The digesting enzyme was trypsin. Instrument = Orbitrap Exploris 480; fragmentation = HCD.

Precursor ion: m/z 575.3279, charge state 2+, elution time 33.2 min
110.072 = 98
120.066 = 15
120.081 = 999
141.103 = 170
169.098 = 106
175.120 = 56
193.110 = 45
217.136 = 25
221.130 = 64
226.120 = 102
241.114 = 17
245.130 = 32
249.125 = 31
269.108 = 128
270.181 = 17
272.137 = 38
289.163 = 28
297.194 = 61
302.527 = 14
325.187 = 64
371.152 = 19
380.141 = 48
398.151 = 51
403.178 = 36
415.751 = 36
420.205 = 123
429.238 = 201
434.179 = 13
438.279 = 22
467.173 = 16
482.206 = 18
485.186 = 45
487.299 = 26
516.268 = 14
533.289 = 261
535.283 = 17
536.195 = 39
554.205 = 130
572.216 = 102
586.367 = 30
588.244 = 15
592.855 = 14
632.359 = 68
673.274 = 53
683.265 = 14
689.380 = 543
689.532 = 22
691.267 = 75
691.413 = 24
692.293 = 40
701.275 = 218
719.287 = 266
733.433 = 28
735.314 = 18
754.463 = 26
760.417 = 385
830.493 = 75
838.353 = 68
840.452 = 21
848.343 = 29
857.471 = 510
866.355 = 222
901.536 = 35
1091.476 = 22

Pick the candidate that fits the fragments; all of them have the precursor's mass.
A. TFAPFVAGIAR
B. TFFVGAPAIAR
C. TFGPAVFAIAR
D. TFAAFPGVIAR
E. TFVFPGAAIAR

Answer: A

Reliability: 99%
Assignments:
120.08  imm F
175.12  y1
221.13  a2
249.13  b2
415.75  y8++
487.30  y5
586.37  y6
733.43  y7
830.49  y8
901.54  y9
Probably mixed in: HMESSFFPAGVIMNR, 3+, precursor 574.94. Ions: b2 269.11, y2 289.16, b3 398.15, y3 420.21, b4 485.19, y4 533.29, b5 572.22, y5 632.36, y6 689.38, b6 719.29, y7 760.42, y8 857.47, b7 866.36